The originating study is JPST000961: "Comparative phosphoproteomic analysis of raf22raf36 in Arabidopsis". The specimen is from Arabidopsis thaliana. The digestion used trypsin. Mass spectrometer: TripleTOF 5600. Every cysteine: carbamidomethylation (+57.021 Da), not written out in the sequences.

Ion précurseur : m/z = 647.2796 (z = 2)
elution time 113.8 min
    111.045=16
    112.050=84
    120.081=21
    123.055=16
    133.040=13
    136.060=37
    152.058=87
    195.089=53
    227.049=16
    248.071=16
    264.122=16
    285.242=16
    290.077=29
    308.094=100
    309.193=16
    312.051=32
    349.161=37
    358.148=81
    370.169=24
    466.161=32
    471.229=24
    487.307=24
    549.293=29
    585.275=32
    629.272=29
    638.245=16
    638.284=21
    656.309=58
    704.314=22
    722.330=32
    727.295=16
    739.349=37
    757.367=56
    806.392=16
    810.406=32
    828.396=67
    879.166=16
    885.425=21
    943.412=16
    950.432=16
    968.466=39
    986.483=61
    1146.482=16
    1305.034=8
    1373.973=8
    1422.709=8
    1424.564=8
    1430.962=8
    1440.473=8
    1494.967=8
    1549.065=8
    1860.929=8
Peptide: GHYLNATAGTCE
Probability correct: 0.99
PTMs: only the fixed ones
Chemical formula: C53H80N16O20S
Monoisotopic mass: 1292.5456 Da
Cleavages seen: 10 of 11
Residues whose order the peaks leave open: G1-H2
Annotation:
y(2)	308.09
y(4)	466.16
y(6)	638.25
b(2)	195.09
b(3)	358.15
b(4)	471.23
b(5)	585.28
b(6)	656.31
b(7)	757.37
b(8)	828.40
b(9)	885.43
b(10)	986.48
b(11)	1146.48
y(2)-H2O	290.08
b(7)-H2O	739.35
b(10)-H2O	968.47
precursor-H2O^2	638.28